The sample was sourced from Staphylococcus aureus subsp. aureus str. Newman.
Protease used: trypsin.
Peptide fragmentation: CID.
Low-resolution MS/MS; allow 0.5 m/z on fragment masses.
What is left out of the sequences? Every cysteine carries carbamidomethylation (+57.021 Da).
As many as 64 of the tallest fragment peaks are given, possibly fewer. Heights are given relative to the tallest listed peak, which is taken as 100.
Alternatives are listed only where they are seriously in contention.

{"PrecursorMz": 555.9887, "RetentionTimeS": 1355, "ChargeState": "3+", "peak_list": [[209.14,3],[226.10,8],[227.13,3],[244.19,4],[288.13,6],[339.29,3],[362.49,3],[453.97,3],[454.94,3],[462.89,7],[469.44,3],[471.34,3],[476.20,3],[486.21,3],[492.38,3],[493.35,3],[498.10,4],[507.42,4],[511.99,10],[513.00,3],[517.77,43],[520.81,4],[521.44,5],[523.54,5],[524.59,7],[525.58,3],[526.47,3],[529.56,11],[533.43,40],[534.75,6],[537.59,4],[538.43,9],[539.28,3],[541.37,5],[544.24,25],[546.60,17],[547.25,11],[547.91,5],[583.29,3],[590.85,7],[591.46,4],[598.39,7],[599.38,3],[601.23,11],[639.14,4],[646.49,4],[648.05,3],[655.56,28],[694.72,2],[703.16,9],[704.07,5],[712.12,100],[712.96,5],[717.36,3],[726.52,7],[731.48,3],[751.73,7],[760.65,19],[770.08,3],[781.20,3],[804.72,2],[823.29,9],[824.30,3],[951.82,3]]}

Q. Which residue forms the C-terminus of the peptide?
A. K, lysine.

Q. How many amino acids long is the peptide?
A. Peptide length = 14 residues.

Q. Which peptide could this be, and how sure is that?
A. DKLEDNPKKPQLIK 99%

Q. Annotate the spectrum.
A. b2-H2O (226.10); b2 (244.19); b4 (486.21); y13-H2O+++ or y13-NH3+++ (511.99); y13+++ (517.77); y9++ (533.43); y10++ (590.85); y5 (598.39); y5 13C (599.38); b5 (601.23); y11++ (655.56); y12-H2O++ (703.16); y12++ (712.12); y6 (726.52); b13++ (760.65)

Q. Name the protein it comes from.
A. Alkaline phosphatase synthesis transcriptional regulatory protein (phoP, A0A0H3KGZ9), residues 206 to 219.

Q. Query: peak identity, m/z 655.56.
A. m/z 655.56 is assigned as y11++, that is, the last 11 residues (EDNPKKPQLIK), charge 2+.

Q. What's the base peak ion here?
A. You are looking at y12++ at m/z 712.12, which corresponds to the last 12 residues (LEDNPKKPQLIK), charge 2+.